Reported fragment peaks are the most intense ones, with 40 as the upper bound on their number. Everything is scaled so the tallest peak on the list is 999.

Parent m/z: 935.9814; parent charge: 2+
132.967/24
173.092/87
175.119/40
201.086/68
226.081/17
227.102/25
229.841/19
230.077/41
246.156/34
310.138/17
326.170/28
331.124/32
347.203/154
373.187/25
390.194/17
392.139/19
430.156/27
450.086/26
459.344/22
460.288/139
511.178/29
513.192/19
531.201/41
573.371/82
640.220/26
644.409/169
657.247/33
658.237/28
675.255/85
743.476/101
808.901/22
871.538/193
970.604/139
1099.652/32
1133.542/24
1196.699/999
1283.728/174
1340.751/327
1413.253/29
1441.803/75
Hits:
1) AENDTGSPEVQVALLTAR: 99%
Molecular formula: C78H131N23O30; Calculated mass: 1869.9432 Da; Precursor error: +2.7 ppm; Share of listed intensity explained: 91%; Bonds covered: 15 of 17; Species: Candidatus Thiodictyon; Observed mass: 1869.948 Da; Stretches of unproven order: A1-E2, N3-D4
What each peak is: [(173.092, "a2"), (175.119, "y1"), (201.086, "b2"), (227.102, "internal PE"), (230.077, "internal ND"), (246.156, "y2"), (326.170, "internal PEV"), (331.124, "internal NDT"), (347.203, "y3"), (430.156, "b4"), (460.288, "y4"), (513.192, "b5-18"), (531.201, "b5"), (573.371, "y5"), (644.409, "y6"), (657.247, "b7-18"), (658.237, "b7-17"), (675.255, "b7"), (743.476, "y7"), (871.538, "y8"), (970.604, "y9"), (1099.652, "y10"), (1196.699, "y11"), (1283.728, "y12"), (1340.751, "y13"), (1441.803, "y14")]

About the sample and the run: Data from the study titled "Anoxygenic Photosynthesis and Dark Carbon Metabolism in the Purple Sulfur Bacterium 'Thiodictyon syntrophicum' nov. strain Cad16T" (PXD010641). The sample was taken from Candidatus Thiodictyon syntrophicum str. Cad16. Cell pellets lysed in sodium deoxycholate, sonicated, digested with iST kit; nanoLC C18 column, Q Exactive DDA, label-free quantification with MaxQuant. Recorded for this sample: strain: Cad16T; genome: GCA_002813775.1; material: cells from in situ dialysis bag culture; medium: autotrophic Pfennig's medium II; setting: Lake Cadagno chemocline, in situ. The proteins were cleaved with trypsin. Acquisition details: instrument Q Exactive, fragmentation HCD.